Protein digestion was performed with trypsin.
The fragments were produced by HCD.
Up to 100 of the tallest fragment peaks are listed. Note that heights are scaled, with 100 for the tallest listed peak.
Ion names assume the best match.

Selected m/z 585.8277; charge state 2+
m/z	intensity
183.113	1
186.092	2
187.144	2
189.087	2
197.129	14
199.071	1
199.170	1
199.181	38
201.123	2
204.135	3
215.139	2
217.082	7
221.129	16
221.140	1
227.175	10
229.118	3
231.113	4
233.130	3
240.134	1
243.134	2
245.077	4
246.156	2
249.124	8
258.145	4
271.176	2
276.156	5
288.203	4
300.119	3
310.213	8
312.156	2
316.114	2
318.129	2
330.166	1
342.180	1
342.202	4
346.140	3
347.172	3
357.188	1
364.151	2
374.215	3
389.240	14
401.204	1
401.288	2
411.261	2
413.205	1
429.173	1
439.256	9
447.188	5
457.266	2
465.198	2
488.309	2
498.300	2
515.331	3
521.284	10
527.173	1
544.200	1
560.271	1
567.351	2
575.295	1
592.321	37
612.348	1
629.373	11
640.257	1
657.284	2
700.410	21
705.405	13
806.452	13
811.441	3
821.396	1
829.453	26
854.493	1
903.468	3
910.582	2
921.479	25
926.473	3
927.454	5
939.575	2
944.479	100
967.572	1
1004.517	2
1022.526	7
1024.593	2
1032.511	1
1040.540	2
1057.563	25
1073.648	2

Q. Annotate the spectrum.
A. 288.203 is y2 +IR | 401.288 is y3 +I | 515.331 is y4 +N | 629.373 is y5 +N | 700.410 is y6 +A | 829.453 is y7 +E | 944.479 is y8 +D | 1057.563 is y9 +L | 227.175 is b2 +IL | 342.202 is b3 +D | 271.176 is y2-NH3 | 498.300 is y4-NH3 | 612.348 is y5-NH3 | 811.441 is y7-H2O | 926.473 is y8-H2O | 927.454 is y8-NH3 | 1040.540 is y9-NH3 | 199.181 is a2 | 201.123 is internal LD-CO | 217.082 is internal DE-CO | 229.118 is internal LD | 245.077 is internal DE | 316.114 is internal DEA | 342.180 is internal NNI | 429.173 is internal EANN

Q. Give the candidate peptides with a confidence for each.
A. ILDEANNIIR - 99%
Further peaks fit a co-eluting peptide: FTDTIAFQAR (2+, m/z 585.30): 246.156 is y2 | 249.124 is b2 | 364.151 is b3 | 374.215 is y3 | 465.198 is b4 | 521.284 is y4 | 592.321 is y5 | 705.405 is y6 | 806.452 is y7 | 921.479 is y8 | 1022.526 is y9